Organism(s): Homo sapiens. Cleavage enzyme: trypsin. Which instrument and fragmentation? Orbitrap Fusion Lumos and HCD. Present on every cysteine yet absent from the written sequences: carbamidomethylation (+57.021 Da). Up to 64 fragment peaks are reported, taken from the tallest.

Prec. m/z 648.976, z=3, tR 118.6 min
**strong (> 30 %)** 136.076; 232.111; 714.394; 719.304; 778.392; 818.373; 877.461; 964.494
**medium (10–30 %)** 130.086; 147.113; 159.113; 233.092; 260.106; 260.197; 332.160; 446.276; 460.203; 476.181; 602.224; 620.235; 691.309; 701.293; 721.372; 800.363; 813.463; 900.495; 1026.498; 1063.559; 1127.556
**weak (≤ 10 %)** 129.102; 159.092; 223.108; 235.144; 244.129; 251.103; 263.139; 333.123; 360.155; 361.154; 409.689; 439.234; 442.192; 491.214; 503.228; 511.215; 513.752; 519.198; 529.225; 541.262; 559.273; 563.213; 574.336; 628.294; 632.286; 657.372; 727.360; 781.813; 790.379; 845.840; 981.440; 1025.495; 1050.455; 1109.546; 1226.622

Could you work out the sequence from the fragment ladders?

The precursor is at m/z 648.976, its charge is 3+, and its neutral mass is 1943.906 Da.

The y-ion series, read from the C-terminus, with a start of 19.018 (water plus a proton):
y1 147.113: +128.095 = K
y2 260.197: +113.084 = L/I
y3 446.276: +186.079 = W
y4 574.336: +128.060 = Q
y5 721.372: +147.036 = M(+15.99)
y6 778.392: +57.020 = G
y7 877.461: +99.069 = V
y8 964.494: +87.033 = S
y9 1127.556: +163.062 = Y
y10 1226.622: +99.066 = V
From: last y ion; to: whole peptide (MH+); difference: 718.29 = residues left unassigned

Reading from the N-terminal end, the b series starts at a proton (1.007):
b2 260.106: +259.099 = a gap that fits C(+57.02) + V, or M + Q (order open)
b3 361.154: +101.048 = T
b4 476.181: +115.027 = D
b5 563.213: +87.032 = S
b6 620.235: +57.022 = G
b7 719.304: +99.069 = V
b8 818.373: +99.069 = V
b9 981.440: +163.067 = Y

Together the steps give [259.099 Da]TDSGVVYSVGM[+15.9949]QWLK, with each open stretch written as its mass. Each L may be isoleucine.

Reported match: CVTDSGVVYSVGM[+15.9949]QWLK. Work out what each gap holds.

259.099 Da is C[+57.0215]V, whose residues add up to 259.099.
Its calculated mass is 1943.912 Da, and the precursor gives 1943.906.

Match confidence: 0.99
Explained peaks: 147.11 [y1], 260.20 [y2], 446.28 [y3], 574.34 [y4], 721.37 [y5], 778.39 [y6], 877.46 [y7], 439.23 [y7(2+)], 964.49 [y8], 1127.56 [y9], 1226.62 [y10], 260.11 [b2], 361.15 [b3], 476.18 [b4], 563.21 [b5], 620.24 [b6], 719.30 [b7], 818.37 [b8], 981.44 [b9], 129.10 [y1-H2O], 130.09 [y1-NH3], 657.37 [y5-CH4SO], 714.39 [y6-CH4SO], 813.46 [y7-CH4SO], 900.50 [y8-CH4SO], 1063.56 [y9-CH4SO], 1109.55 [y9-H2O], 602.22 [b6-H2O], 701.29 [b7-H2O], 800.36 [b8-H2O], 1050.46 [b10-H2O], 232.11 [a2], 691.31 [a7], 790.38 [a8], 223.11 [int(YS-CO)], 233.09 [int(YS-H2O)], 235.14 [int(VY-CO)], 244.13 [int(SGV)], 251.10 [int(YS)], 263.14 [int(VY)], 333.12 [int(GM[+15.9949]Q)], 519.20 [int(GM[+15.9949]QW)], 136.08 [Imm-Y], 159.09 [Imm-W]